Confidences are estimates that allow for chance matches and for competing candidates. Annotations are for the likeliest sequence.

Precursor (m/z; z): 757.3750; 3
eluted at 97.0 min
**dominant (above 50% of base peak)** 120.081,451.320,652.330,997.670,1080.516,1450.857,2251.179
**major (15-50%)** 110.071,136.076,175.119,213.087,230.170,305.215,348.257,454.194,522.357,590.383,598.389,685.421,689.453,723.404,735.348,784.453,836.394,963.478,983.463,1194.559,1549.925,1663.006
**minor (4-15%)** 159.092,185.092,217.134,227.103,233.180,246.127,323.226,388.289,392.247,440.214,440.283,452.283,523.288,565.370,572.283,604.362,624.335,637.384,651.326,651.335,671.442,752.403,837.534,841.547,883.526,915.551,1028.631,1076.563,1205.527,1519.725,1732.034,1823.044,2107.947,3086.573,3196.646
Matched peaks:
| m/z | ion |
|---|---|
| 175.119 | y1 |
| 572.283 | y4 |
| 735.348 | y5 |
| 836.394 | y6 |
| 983.463 | y7 |
| 1080.516 | y8 |
| 1194.559 | y9 |
| 1519.725 | y12 |
| 392.247 | b1 |
| 523.288 | b2 |
| 652.330 | b3 |
| 963.478 | b6 |
| 1076.563 | b7 |
| 624.335 | a3 |
| 440.214 | int PDLN |
| 120.081 | imm(F) |
| 136.076 | imm(Y) |
| 305.215 | tag ion |
Candidate peptides:
- (+304.21)-SMEVPDLNPFTYYSFR (prob. 99%)
Modified residues: a TMTpro tag on the N-terminus
Monoisotopic mass: 2269.1050 Da
Mass error: -0.8 ppm
Matched intensity: 37%
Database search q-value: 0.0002
Taxon: Rattus norvegicus

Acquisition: Source organism: Rattus norvegicus. Recorded for this sample: material: hippocampus; time: aged (70 weeks old at start); tmt mix: ethanol gavage and water gavage rats; fraction: 9. The digestion used trypsin. The experiment used Q Exactive HF as its mass spectrometer.